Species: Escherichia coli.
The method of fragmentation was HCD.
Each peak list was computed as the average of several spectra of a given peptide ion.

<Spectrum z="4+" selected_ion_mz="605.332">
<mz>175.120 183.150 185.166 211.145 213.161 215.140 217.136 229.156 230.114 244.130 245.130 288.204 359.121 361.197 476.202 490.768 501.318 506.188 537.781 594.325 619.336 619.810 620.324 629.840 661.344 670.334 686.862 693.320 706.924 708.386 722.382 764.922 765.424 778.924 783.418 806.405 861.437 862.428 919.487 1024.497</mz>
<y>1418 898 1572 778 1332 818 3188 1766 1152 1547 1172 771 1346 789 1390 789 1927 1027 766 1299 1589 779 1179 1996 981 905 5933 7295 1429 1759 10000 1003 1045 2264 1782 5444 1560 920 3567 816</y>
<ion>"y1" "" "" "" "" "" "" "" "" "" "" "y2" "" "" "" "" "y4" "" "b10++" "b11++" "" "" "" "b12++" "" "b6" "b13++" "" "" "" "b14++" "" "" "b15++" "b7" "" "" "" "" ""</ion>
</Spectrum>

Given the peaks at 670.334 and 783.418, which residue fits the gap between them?
A difference of 113.084 is observed; it matches leucine or isoleucine (L/I), residue mass 113.084.

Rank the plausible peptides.
1) LGSQFHIPHGLANALLIC(diox)NVIR | 0.99

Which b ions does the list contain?
b6, b7, b10, b11, b12, b13, b14 and b15.

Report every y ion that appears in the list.
y1, y2 and y4.

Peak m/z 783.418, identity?
mz=783.418; ion=b7; description=the first 7 residues (LGSQFHI), charge 1+

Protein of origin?
Bifunctional aldehyde-alcohol dehydrogenase AdhE (adhE, P0A9Q7), residues 729 to 750.